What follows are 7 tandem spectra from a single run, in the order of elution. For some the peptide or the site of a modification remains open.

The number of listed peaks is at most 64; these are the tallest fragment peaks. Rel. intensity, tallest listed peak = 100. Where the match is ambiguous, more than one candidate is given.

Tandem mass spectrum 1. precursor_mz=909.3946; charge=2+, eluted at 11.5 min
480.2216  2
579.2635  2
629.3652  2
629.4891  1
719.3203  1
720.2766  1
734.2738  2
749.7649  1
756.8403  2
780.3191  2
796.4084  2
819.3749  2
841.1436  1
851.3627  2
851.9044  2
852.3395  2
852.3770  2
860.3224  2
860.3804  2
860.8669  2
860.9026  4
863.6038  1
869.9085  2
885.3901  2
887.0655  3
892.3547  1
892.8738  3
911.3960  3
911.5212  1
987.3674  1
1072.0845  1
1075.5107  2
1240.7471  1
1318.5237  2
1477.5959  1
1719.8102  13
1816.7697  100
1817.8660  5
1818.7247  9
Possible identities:
  HQDVPSQDDS[Phospho]KPTQR	weak
  HQDVPS[Phospho]QDDSKPTQR	very weak
  HQDVPSQDDSKPT[Phospho]QR	very weak
Same sequence; the site is what is uncertain.
Source protein: L-aminoadipate-semialdehyde dehydrogenase-phosphopantetheinyl transferase (AASDHPPT, Q9NRN7)
Taxon: Homo sapiens
What each peak is for the leading candidate: {"y5": 629.3652, "y7 +DS[Phospho]": 911.3960, "y12^2": 719.3203, "b4": 480.2216}

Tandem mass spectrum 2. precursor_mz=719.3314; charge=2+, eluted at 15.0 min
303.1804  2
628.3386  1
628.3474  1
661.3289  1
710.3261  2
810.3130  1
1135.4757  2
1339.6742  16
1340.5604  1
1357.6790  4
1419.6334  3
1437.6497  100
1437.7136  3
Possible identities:
  ASSSGPRS[Phospho]PLDQR	very weak
  ASS[Phospho]SGPRSPLDQR	very weak
  ASSS[Phospho]GPRSPLDQR	very weak
  AS[Phospho]SSGPRSPLDQR	very weak
Same sequence; the site is what is uncertain.
What each peak is for the leading candidate: {"y2 +QR": 303.1804, "y5 +PLD": 628.3386, "b8": 810.3130, "b11 +PLD": 1135.4757, "p-H2O^2": 710.3261, "p": 1437.6497}

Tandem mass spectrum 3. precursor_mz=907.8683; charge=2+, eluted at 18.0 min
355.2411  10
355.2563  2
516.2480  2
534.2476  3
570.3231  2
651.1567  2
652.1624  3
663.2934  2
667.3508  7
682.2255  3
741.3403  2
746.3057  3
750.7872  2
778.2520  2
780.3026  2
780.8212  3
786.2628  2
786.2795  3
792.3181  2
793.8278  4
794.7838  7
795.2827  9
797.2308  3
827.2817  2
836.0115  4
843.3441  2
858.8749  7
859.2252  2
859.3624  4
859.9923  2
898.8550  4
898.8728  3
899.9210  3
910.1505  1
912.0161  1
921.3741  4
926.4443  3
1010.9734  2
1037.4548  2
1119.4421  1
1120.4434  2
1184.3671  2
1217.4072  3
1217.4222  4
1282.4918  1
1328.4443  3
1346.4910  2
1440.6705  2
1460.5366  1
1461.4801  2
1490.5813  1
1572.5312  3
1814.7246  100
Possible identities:
  EGRGESENAGT[Phospho]NQETR	very weak
  EGRGES[Phospho]ENAGTNQETR	very weak
  EGRGESENAGTNQET[Phospho]R	very weak
Same sequence; the site is what is uncertain.
What each peak is for the leading candidate: {"y15^2": 843.3441, "b8": 859.3624, "b12": 1282.4918, "y4-NH3": 516.2480, "p-H3PO4^2": 858.8749, "p-H2O^2": 898.8550, "p": 1814.7246}

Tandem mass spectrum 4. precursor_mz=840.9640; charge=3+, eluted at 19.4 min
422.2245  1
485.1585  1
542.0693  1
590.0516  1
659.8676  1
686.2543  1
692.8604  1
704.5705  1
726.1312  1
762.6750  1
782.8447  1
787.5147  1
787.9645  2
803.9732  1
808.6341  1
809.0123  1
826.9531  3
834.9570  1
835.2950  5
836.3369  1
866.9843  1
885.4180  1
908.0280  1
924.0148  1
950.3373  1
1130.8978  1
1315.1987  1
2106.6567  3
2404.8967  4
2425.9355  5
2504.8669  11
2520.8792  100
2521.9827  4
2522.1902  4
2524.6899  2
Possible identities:
  REEEMEMS[Phospho]DDEIEEMTET[Phospho]K	very weak
  REEEMEMS[Phospho]DDEIEEMT[Phospho]ETK	very weak
  REEEMEMSDDEIEEMT[Phospho]ET[Phospho]K	very weak
Same sequence; the site is what is uncertain.
What each peak is for the leading candidate: {"y16": 2106.6567, "p-H2O^3": 834.9570, "p-NH3^3": 835.2950, "p": 2520.8792}

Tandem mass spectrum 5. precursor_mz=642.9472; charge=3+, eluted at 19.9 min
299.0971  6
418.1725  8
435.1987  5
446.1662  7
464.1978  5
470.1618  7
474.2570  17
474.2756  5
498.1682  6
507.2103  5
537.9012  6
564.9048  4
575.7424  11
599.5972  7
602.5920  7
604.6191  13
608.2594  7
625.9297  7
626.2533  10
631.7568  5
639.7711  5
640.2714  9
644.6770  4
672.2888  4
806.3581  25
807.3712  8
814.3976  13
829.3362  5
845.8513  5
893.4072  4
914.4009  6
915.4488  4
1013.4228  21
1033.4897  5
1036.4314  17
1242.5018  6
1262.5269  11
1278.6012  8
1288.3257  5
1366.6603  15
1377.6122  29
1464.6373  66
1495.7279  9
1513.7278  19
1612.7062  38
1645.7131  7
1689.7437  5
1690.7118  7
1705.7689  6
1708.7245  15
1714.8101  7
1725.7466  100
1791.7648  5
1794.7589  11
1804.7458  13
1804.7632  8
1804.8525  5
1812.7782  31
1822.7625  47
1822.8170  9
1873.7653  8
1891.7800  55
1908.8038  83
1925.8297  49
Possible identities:
  NSNFSVQHPSSTS[Phospho]PTEK	moderate
  NSNFSVQHPSS[Phospho]TSPTEK	very weak
  NSNFSVQHPSST[Phospho]SPTEK	very weak
Same sequence; the site is what is uncertain.
Source protein: DNA excision repair protein ERCC-6 (ERCC6, Q03468)
Taxon: Homo sapiens
What each peak is for the leading candidate: {"y4": 474.2570, "y7 +STS[Phospho]": 829.3362, "y9 +PS": 1013.4228, "y9^2": 507.2103, "y10^2 +H": 575.7424, "y11^2 +Q": 639.7711, "y12 +V": 1377.6122, "y13 +S": 1464.6373, "y14^2 +F": 806.3581, "y15 +N": 1725.7466, "y16 +S": 1812.7782, "b8": 914.4009, "y9-H3PO4": 915.4488, "y13-H3PO4": 1366.6603, "y14-H3PO4": 1513.7278, "y15-NH3": 1708.7245, "y15-H3PO4^2": 814.3976, "y16-H3PO4": 1714.8101, "y16-H2O": 1794.7589, "b3-NH3": 299.0971, "b4-NH3": 446.1662}

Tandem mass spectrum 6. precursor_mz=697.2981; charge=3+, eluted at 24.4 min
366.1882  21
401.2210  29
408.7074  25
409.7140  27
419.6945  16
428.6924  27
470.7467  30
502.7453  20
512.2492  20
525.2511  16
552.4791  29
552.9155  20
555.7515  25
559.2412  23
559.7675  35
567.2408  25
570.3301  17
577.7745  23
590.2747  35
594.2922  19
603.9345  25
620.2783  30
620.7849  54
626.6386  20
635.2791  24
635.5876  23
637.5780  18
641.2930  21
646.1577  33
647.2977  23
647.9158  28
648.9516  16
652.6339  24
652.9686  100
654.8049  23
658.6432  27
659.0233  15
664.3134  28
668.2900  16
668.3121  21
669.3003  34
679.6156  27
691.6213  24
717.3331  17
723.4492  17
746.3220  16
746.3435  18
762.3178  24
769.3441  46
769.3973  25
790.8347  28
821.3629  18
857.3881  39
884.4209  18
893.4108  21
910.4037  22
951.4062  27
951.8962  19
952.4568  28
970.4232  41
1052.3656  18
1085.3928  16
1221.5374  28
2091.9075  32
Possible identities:
  STPSHGSVS[Phospho]SLNSTGSLS[Phospho]PK	very weak
  STPSHGSVSS[Phospho]LNSTGSLS[Phospho]PK	very weak
  STPSHGS[Phospho]VSSLNSTGSLS[Phospho]PK	very weak
  STPSHGSVS[Phospho]SLNSTGS[Phospho]LSPK	very weak
Same sequence; the site is what is uncertain.
What each peak is for the leading candidate: {"y6": 668.3121, "y7 +T": 769.3441, "y8^2 +S": 428.6924, "y9 +N": 970.4232, "y14^2": 762.3178, "y15^2 +G": 790.8347, "y18^2 +PSH": 951.4062, "y19^3 +T": 668.2900, "y6-H3PO4": 570.3301, "y8-H2O^2": 419.6945, "y12-H3PO4^2": 620.2783, "p-NH3^3": 691.6213}

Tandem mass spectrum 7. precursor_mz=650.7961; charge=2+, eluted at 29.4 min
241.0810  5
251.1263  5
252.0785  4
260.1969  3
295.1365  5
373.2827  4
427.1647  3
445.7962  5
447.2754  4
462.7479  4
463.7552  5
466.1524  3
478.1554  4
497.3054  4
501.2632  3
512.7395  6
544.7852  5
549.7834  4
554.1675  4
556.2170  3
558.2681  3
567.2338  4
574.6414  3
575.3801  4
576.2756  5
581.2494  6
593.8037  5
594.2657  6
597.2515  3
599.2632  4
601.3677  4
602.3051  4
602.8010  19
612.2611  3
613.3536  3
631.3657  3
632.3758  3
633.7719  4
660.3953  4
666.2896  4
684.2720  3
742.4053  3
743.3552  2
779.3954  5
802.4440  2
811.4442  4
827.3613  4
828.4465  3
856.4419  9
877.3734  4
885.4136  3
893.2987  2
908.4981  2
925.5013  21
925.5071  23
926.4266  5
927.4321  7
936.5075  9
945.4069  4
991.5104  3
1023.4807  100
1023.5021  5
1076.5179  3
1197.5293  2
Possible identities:
  NYPS[Phospho]QEELIK	very strong
Modified residues: phosphorylation on S4
Monoisotopic mass: 1299.5748 Da
Bonds covered: 5 of 9
Source protein: Breast cancer type 1 susceptibility protein (BRCA1, P38398)
Taxon: Homo sapiens
Order not fixed by the main ion series: N1-Y2, S4-Q5, I9-K10
What each peak is: {"y2 +IK": 260.1969, "y3 +L": 373.2827, "y5 +EE": 631.3657, "y7 +S[Phospho]Q": 926.4266, "y8 +P": 1023.4807, "y5-H2O": 613.3536, "y6-NH3": 742.4053, "y7-H3PO4": 828.4465, "y8-H3PO4": 925.5013, "y9-H3PO4^2": 544.7852}

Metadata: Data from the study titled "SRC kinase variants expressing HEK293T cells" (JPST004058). Sample from Homo sapiens. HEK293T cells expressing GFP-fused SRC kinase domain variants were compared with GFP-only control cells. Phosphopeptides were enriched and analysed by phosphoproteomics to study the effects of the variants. Conditions of this sample: strain: HEK293T; material: cell lysate; extract: TiO2 phosphopeptide enrichment. The digest was prepared with trypsin.